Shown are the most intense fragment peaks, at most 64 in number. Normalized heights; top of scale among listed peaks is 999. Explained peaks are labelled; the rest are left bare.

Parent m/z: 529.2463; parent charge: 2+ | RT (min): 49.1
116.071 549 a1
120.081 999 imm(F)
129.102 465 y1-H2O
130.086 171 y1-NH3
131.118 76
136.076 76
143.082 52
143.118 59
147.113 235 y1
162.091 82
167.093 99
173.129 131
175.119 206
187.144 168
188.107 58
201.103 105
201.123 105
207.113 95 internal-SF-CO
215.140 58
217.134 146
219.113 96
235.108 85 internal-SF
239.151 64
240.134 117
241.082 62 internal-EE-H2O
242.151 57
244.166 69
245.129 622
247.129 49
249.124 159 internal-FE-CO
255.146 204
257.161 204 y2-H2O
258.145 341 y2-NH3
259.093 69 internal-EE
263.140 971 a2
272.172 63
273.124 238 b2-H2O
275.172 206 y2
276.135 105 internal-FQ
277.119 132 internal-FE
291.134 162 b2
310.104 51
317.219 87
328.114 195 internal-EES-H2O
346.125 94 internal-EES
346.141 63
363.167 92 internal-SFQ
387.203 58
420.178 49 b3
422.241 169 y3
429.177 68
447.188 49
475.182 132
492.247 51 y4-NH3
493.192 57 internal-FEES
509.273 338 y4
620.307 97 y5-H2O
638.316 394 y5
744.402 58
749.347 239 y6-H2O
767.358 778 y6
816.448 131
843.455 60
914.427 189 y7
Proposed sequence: (ac)-TFEESFQK (0.99)
Elemental formula: C48H68N10O17
Source protein: Carbamoyl-phosphate synthase [ammonia], mitochondrial (CPS1, P31327)
Protein's organism: Homo sapiens
Measured neutral mass: 1056.478 Da
Residues whose order the peaks leave open: none

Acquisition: The sample was prepared from Homo sapiens. Sample details: clinical group: histologically normal; time: adult; material: liver; extract: SDS-PAGE gel protein fractionation; method: gel fractionation, LTQ Orbitrap Elite; fraction: 05. Protein cleavage by trypsin. Which fragmentation method? HCD.